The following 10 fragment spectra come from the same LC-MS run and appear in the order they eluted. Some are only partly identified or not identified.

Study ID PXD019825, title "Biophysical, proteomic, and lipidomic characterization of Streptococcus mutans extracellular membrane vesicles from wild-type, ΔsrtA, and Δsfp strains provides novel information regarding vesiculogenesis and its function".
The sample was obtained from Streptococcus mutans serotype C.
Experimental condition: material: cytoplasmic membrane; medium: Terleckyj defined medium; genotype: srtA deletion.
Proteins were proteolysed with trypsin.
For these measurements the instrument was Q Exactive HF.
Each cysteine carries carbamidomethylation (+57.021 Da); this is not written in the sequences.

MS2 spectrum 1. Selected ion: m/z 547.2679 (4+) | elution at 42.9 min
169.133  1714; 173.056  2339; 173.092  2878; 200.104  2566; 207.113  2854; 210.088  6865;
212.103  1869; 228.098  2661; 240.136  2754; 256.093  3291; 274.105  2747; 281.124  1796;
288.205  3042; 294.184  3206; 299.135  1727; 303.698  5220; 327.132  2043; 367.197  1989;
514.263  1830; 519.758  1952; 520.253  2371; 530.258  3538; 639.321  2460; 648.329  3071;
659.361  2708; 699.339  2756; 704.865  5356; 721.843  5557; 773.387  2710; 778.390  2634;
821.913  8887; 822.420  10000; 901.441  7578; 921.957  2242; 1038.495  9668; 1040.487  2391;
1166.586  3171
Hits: {"N(+0.98)GTAAQSFLEKHQDKYGYK": "good, 90%"}
Mods: deamidation on N1; Theoretical neutral mass: 2185.0440 Da; Bonds covered: 12 of 18; Organism: Streptococcus mutans
Explained peaks: 367.197 [y(3)], 530.258 [y(4)], 773.387 [y(6)], 901.441 [y(7)], 1038.495 [y(8)], 519.758 [y(8)^2+], 1166.586 [y(9)], 648.329 [y(10)^2+], 704.865 [y(11)^2+], 778.390 [y(12)^2+], 821.913 [y(13)^2+], 173.056 [b(2)], 274.105 [b(3)], 639.321 [y(10)-H2O^2+], 256.093 [b(3)-H2O], 327.132 [b(4)-H2O], 173.092 [TA internal], 200.104 [AQ internal], 822.420 [y(13)^2+ iso1]

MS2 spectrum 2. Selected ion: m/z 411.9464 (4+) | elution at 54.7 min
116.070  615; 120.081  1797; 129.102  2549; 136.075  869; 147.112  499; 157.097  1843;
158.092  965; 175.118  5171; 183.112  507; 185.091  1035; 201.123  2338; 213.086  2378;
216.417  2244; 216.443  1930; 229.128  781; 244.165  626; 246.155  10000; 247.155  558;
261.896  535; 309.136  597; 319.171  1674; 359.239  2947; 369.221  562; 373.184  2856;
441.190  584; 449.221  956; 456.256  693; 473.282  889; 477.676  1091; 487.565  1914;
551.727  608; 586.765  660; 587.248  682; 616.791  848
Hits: {"SPDLDAHLVGENIAR with a calcium ion in place of two protons (+37.947 Da); the site is not settled": "good, 90%"}
Organism: Streptococcus mutans
Explained peaks: 175.118 [y(1)], 246.155 [y(2)], 359.239 [y(3)], 473.282 [y(4)], 616.791 [y(11)^2+], 449.221 [y(12)^3+], 487.565 [y(13)^3+], 185.091 [b(2)], 158.092 [y(1)-NH3], 229.128 [y(2)-NH3], 456.256 [y(4)-NH3], 157.097 [a(2)], 213.086 [PD internal]

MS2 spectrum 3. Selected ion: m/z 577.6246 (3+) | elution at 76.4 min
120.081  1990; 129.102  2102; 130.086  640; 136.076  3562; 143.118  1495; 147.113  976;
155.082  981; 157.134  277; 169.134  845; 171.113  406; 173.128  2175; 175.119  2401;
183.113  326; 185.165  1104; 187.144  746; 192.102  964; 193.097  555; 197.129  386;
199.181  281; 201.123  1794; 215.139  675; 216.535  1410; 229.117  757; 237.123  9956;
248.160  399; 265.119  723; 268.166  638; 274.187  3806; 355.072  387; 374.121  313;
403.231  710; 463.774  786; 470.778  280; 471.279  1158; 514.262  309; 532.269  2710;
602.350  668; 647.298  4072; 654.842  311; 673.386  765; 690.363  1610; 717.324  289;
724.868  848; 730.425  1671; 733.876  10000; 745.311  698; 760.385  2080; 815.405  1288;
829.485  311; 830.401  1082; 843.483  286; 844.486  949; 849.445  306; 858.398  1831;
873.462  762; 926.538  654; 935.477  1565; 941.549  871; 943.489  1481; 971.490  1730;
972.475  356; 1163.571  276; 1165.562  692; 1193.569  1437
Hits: none found

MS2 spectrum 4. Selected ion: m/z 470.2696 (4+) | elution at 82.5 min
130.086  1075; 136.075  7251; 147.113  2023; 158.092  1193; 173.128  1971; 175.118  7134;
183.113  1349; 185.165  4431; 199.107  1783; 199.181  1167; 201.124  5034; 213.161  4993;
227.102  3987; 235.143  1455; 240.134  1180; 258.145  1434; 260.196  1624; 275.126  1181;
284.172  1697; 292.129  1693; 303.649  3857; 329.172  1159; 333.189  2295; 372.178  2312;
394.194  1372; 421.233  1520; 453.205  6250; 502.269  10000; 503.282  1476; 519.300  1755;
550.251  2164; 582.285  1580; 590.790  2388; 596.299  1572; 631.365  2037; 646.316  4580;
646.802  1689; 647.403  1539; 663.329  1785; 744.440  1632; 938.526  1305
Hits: {"EKQLDLLVYQILHHK via the M+1 peak": "firm, 98%"}
Mods: none; Theoretical neutral mass: 1876.0571 Da; Bonds covered: 7 of 14; Organism: Streptococcus mutans
Explained peaks: 147.113 [y(1)], 284.172 [y(2)], 421.233 [y(3)], 647.403 [y(5)], 938.526 [y(7)], 519.300 [y(8)^2+], 258.145 [b(2)], 130.086 [y(1)-NH3], 240.134 [b(2)-H2O], 596.299 [b(5)-H2O], 136.075 [immonium Y]

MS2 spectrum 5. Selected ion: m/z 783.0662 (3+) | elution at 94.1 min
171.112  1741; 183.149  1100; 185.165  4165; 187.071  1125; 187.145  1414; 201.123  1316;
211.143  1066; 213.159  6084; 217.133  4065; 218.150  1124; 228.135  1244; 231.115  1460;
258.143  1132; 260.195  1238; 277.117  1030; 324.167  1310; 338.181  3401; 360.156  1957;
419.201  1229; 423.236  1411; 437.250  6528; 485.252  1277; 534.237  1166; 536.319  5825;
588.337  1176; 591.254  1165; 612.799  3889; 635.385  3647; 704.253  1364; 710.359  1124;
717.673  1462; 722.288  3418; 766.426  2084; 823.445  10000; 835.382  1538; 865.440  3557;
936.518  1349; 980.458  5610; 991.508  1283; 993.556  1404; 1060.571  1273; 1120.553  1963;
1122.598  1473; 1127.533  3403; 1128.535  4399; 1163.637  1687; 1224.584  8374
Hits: {"ISHVVVMGIGEPFDNYDNVLK via the M+1 peak": "firm, 99%"}
Mods: none; Theoretical neutral mass: 2345.1726 Da; Bonds covered: 15 of 20; Organism: Streptococcus mutans
Explained peaks: 260.195 [y(2)], 588.337 [y(5)], 865.440 [y(7)], 980.458 [y(8)], 1127.533 [y(9)], 1224.584 [y(10)], 612.799 [y(10)^2+], 201.123 [b(2)], 338.181 [b(3)], 437.250 [b(4)], 536.319 [b(5)], 635.385 [b(6)], 766.426 [b(7)], 823.445 [b(8)], 936.518 [b(9)], 993.556 [b(10)], 1122.598 [b(11)], 171.112 [GI internal], 185.165 [VL-CO internal], 187.071 [GE internal], 213.159 [VL internal], 228.135 [GIG internal], 231.115 [VM internal], 324.167 [SHV internal], 360.156 [PFD internal], 423.236 [SHVV internal], 1128.535 [y(9) iso1]

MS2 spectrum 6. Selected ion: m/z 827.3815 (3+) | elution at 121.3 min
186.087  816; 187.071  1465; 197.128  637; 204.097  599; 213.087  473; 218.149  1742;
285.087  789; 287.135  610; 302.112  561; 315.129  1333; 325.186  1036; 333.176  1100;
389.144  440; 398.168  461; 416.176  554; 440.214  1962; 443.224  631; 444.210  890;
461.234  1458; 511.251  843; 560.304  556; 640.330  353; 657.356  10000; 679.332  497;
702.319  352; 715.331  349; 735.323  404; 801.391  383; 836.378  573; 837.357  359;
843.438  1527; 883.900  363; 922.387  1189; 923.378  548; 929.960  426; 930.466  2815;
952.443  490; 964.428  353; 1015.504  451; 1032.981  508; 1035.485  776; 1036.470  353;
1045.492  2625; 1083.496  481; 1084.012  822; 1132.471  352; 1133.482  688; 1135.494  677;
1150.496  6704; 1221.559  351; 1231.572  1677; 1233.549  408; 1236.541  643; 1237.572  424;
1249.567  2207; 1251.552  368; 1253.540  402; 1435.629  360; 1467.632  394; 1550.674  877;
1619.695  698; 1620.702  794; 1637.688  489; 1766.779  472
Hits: {"DAQTGQIADLDVWDSWPVQDAK, carrying a sodium ion in place of a proton (+21.982 Da) at an undetermined site": "good, 90%"}
Organism: Streptococcus mutans
Explained peaks: 218.149 [y(2)], 333.176 [y(3)], 461.234 [y(4)], 560.304 [y(5)], 657.356 [y(6)], 843.438 [y(7)], 930.466 [y(8)], 1045.492 [y(9)], 1231.572 [y(10)], 1766.779 [y(15)], 883.900 [y(15)^2+], 1032.981 [y(18)^2+], 1083.496 [y(19)^2+], 187.071 [b(2)], 315.129 [b(3)], 416.176 [b(4)], 922.387 [b(9)], 1150.496 [b(11)], 1249.567 [b(12)], 1435.629 [b(13)], 1550.674 [b(14)], 1637.688 [b(15)], 443.224 [y(4)-H2O], 444.210 [y(4)-NH3], 640.330 [y(6)-NH3], 398.168 [b(4)-H2O], 1133.482 [b(11)-NH3], 1619.695 [b(15)-H2O], 287.135 [a(3)], 186.087 [GQ internal], 197.128 [PV internal], 302.112 [WD internal], 325.186 [PVQ internal], 389.144 [WDS internal], 440.214 [PVQD internal], 511.251 [PVQDA internal], 1620.702 [b(15)-H2O iso1]

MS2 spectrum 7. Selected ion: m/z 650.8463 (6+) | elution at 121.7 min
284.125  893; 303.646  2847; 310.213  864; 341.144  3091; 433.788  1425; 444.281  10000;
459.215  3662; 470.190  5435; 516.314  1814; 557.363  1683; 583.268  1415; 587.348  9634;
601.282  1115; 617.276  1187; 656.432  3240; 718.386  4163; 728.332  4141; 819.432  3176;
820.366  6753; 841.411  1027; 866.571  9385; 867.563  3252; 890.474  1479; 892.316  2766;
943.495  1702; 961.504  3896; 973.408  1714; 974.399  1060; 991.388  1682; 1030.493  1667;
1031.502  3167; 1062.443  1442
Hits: {"QRYWGEPIPIIHWEDGTSTALPENELPLVLPVTK via the M+1 peak": "tentative, 55%"}
Explained peaks: 444.281 [y(4)], 557.363 [y(5)], 656.432 [y(6)], 866.571 [y(8)], 433.788 [y(8)^2+], 820.366 [b(6)], 459.215 [b(7)^2+], 617.276 [b(4)-NH3], 1031.502 [b(17)-NH3^2+], 284.125 [GEP internal], 310.213 [PLV internal], 341.144 [PEN internal], 470.190 [PENE internal], 583.268 [PENEL internal]

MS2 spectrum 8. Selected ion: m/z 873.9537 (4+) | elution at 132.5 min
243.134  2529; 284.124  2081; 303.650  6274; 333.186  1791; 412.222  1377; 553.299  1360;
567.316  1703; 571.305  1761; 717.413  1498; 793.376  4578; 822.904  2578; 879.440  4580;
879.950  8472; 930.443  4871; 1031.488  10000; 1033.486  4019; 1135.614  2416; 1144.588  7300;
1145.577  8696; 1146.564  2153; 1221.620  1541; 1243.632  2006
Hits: {"IETGAVLTNGTYIVDSVIGENTVITHSMIEASR via the M+2 peak": "fair, 70%", "IETGAVLTN(+0.98)GTYIVDSVIGENTVITHSMIEASR via the M+1 peak": "speculative, 15%"}
Organism: Streptococcus mutans
Explained peaks (first sequence): 333.186 [y(3)], 793.376 [y(7)], 930.443 [y(8)], 1031.488 [y(9)], 1144.588 [y(10)], 1243.632 [y(11)], 822.904 [y(15)^2+], 879.440 [y(16)^2+], 243.134 [b(2)], 571.305 [b(6)], 553.299 [b(6)-H2O]

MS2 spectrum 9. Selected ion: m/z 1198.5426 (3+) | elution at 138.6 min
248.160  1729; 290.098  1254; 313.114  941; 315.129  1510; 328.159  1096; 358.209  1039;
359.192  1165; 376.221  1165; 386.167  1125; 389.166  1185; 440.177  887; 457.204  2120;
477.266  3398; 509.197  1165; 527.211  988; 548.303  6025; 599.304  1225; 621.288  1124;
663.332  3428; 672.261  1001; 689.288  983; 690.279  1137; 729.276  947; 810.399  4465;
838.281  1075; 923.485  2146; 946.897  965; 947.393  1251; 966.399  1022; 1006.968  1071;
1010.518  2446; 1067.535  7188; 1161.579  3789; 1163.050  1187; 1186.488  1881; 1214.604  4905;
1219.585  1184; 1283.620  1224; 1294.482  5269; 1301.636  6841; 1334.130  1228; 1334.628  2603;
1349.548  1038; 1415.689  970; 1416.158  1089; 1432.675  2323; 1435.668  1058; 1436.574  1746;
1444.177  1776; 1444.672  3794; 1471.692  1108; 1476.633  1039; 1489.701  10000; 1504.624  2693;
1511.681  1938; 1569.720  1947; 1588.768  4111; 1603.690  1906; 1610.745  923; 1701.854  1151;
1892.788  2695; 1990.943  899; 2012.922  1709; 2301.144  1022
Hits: {"AAANESYGYTEDPIVSSDIVGMSFGSLFDATQTK and a sodium ion in place of a proton (+21.982 Da), position not fixed by the fragments": "good, 90%"}
Organism: Streptococcus mutans
Explained peaks: 248.160 [y(2)], 376.221 [y(3)], 477.266 [y(4)], 548.303 [y(5)], 663.332 [y(6)], 810.399 [y(7)], 923.485 [y(8)], 1010.518 [y(9)], 1067.535 [y(10)], 1214.604 [y(11)], 1301.636 [y(12)], 1432.675 [y(13)], 1489.701 [y(14)], 1588.768 [y(15)], 1701.854 [y(16)], 2012.922 [y(19)], 1006.968 [y(19)^2+], 1161.579 [y(22)^2+], 1334.130 [y(25)^2+], 1444.177 [y(27)^2+], 328.159 [b(4)], 457.204 [b(5)], 1892.788 [b(18)], 358.209 [y(3)-H2O], 359.192 [y(3)-NH3], 1471.692 [y(14)-H2O], 1435.668 [y(27)-NH3^2+], 440.177 [b(5)-NH3], 527.211 [b(6)-NH3], 689.288 [b(7)-H2O], 690.279 [b(7)-NH3], 315.129 [ANE internal], 386.167 [AANE internal], 621.288 [PIVSSD(+21.98) internal], 1334.628 [y(25)^2+ iso1], 1444.672 [y(27)^2+ iso1]

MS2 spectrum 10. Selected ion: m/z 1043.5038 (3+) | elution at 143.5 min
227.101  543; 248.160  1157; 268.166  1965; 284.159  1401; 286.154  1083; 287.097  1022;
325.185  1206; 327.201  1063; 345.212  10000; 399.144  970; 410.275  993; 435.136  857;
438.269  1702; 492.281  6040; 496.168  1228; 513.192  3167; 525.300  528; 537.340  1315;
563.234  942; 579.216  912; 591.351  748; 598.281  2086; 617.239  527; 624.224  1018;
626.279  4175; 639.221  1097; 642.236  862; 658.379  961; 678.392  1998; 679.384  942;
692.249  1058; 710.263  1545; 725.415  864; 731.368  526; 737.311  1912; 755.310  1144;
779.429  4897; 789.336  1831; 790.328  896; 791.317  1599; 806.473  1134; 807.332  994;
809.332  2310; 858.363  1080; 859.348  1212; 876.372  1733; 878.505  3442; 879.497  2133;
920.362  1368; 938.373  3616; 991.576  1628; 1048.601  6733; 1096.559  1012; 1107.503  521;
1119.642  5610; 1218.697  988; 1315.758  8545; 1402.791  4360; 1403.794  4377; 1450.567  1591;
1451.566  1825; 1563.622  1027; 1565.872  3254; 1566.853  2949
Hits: {"MMGDGFAVEPEN(+0.98)GNIYSPVAGLVTSVFPTK": "fair, 75%", "MMGDGFAVEPENGN(+0.98)IYSPVAGLVTSVFPTK": "speculative, 20%"}
Explained peaks (first sequence): 248.160 [y(2)], 345.212 [y(3)], 492.281 [y(4)], 591.351 [y(5)], 678.392 [y(6)], 779.429 [y(7)], 878.505 [y(8)], 991.576 [y(9)], 1048.601 [y(10)], 1119.642 [y(11)], 1218.697 [y(12)], 1315.758 [y(13)], 658.379 [y(13)^2+], 1402.791 [y(14)], 1565.872 [y(15)], 435.136 [b(4)], 639.221 [b(6)], 710.263 [b(7)], 809.332 [b(8)], 938.373 [b(9)], 1450.567 [b(14)], 1563.622 [b(15)], 327.201 [y(3)-H2O], 692.249 [b(7)-H2O], 791.317 [b(8)-H2O], 920.362 [b(9)-H2O], 227.101 [EP internal], 268.166 [PVA internal], 284.159 [SPV internal], 287.097 [N(+0.98)GN internal], 325.185 [PVAG internal], 438.269 [PVAGL internal], 513.192 [PEN(+0.98)GN internal], 537.340 [PVAGLV internal], 626.279 [PEN(+0.98)GNI internal], 1403.794 [y(14) iso1], 1451.566 [b(14) iso1]